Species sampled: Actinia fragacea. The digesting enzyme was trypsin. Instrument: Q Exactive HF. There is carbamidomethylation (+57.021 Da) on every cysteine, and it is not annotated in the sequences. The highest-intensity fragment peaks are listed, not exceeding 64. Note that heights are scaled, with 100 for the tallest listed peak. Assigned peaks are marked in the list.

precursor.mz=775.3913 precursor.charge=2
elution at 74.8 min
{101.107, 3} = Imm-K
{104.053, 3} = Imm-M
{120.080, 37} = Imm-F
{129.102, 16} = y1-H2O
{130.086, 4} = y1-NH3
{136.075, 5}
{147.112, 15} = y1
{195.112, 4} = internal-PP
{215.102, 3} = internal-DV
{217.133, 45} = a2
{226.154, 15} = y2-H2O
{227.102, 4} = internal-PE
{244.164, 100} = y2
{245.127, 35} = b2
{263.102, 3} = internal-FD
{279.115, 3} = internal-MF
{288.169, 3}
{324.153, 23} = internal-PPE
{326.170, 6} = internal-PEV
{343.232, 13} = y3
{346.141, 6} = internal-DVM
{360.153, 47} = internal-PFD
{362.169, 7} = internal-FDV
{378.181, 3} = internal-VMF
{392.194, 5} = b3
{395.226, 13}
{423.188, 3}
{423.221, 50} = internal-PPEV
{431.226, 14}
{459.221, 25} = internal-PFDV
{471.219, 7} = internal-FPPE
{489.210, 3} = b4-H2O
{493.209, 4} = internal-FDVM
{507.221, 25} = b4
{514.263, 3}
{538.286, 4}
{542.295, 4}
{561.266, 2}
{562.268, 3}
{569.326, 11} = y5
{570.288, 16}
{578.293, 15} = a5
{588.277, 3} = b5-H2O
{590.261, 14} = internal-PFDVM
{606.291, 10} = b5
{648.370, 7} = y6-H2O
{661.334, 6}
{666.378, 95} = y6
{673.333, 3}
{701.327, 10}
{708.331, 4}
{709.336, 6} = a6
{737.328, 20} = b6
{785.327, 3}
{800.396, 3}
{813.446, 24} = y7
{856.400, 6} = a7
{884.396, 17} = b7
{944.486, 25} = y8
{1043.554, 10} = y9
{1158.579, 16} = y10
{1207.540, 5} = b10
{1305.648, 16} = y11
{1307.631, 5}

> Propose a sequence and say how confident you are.
FPFDVMFPPEVPK
How sure: very high

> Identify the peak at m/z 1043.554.
The annotation at m/z 1043.554 is y9, which stands for the last 9 residues (VMFPPEVPK), charge 1+.